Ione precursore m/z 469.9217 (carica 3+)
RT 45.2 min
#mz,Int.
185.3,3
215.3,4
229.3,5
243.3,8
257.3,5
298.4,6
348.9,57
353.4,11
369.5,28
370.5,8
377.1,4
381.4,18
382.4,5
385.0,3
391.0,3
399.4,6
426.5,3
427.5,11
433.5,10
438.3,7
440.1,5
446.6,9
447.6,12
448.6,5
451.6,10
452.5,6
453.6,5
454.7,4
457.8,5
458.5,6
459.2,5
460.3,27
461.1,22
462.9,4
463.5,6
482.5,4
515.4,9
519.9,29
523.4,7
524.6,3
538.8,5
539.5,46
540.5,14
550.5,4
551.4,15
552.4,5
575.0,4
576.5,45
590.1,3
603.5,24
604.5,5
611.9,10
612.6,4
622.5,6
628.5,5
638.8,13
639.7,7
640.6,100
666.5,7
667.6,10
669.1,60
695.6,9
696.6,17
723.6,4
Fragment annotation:
515.4 y5
519.9 y9++
576.5 y10++
611.9 y11++
640.6 y12++
427.5 y12+++
669.1 y13++
446.6 y13+++
447.6 b9++
ID: AGGALC(+57.02)HILGAAYK(+6.02)
Probability: 0.99
Calculated mass: 1406.7436 Da
Backbone bonds with an ion: 6 of 13
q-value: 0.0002
Stretches of unproven order: C6-L9, G10-K14

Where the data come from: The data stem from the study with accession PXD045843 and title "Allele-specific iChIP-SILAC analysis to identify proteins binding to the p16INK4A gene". Species of origin: Homo sapiens. The sample: strain: HCT116; material: cells; treatment: anti-FLAG immunoprecipitation (iChIP of p16INK4A locus). Proteolysis: trypsin. The instrument was LTQ Orbitrap Velos, and the fragmentation method was CID. Fragment m/z values are accurate only to about 0.5.